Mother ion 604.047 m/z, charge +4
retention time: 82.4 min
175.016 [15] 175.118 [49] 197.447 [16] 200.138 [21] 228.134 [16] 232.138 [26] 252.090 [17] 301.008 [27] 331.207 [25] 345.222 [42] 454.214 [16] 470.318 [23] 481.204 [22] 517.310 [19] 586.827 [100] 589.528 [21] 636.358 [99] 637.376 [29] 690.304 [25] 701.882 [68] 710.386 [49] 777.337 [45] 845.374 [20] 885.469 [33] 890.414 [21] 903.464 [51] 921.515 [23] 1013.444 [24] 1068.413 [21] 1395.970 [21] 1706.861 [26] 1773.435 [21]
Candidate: LDDHYFGYMVLRPTGMATIGR
Estimated confidence: 99%
Alternatives: none close
Modified residues: none; Formula: C108H165N29O30S2; From protein: Uncharacterized protein (NITMOv2_4842, A0A0K2GJS9); Species: Nitrospira moscoviensis; Observed mass: 2412.159 Da
Peaks accounted for:
- y1, 175.118
- y2, 232.138
- y3, 345.222
- y5, 517.310
- y9, 903.464
- y11++, 586.827
- y12++, 636.358
- y13++, 701.882
- y16++, 885.469
- b4, 481.204

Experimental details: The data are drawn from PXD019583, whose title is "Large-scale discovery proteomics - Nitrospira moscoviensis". Sampled organism(s): Nitrospira moscoviensis. Digested with trypsin. The spectra were recorded on Q Exactive.